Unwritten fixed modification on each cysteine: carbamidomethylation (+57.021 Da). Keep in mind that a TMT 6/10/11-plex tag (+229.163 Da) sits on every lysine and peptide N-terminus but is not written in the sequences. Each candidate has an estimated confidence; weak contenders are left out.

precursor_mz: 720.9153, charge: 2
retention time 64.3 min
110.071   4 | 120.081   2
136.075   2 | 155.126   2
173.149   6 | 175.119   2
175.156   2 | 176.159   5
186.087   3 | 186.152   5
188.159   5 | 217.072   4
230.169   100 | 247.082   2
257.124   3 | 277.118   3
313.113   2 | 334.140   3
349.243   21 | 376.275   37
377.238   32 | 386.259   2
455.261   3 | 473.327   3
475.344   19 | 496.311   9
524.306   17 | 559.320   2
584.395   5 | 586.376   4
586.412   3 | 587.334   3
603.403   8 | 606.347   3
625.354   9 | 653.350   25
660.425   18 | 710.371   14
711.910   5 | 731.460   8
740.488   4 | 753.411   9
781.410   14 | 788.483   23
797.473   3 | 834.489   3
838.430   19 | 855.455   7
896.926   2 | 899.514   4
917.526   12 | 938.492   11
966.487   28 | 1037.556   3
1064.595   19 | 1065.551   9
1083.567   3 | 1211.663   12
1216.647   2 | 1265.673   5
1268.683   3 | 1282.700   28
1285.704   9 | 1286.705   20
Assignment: FFEGAGQVK
Assignment confidence: 0.99
PTMs: only the fixed ones | Molecular formula: C62[13C]8H107N13[15N]2O17 | Calculated mass: 1439.8178 Da
Identified fragments: [(120.08, "imm. F"), (186.09, "int(GQ)"), (230.17, "intact tag"), (257.12, "int(AGQ)"), (277.12, "int(FE)"), (334.14, "int(FEG)"), (349.24, "a1"), (376.28, "y1"), (377.24, "b1"), (475.34, "y2"), (496.31, "a2"), (524.31, "b2"), (586.38, "y3-NH3"), (603.40, "y3"), (625.35, "a3"), (653.35, "b3"), (660.43, "y4"), (710.37, "b4"), (711.91, "precursor-H2O++"), (731.46, "y5"), (753.41, "a5"), (781.41, "b5"), (788.48, "y6"), (838.43, "b6"), (899.51, "y7-H2O"), (917.53, "y7"), (938.49, "a7"), (966.49, "b7"), (1037.56, "a8"), (1064.60, "y8"), (1065.55, "b8")]

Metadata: The biological source of the sample is Drosophila melanogaster. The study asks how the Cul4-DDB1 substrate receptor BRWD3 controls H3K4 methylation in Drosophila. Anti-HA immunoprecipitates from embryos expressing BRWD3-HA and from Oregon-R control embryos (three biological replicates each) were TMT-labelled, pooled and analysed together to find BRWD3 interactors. Sample details: material: embryos; time: 18-24 h after egg laying; extract: anti-HA immunoprecipitation; mixed conditions: BRWD3-HA IP and Oregon-R control IP, 3 replicates each. The digesting enzyme was trypsin. Data were collected with HCD fragmentation on Orbitrap Fusion.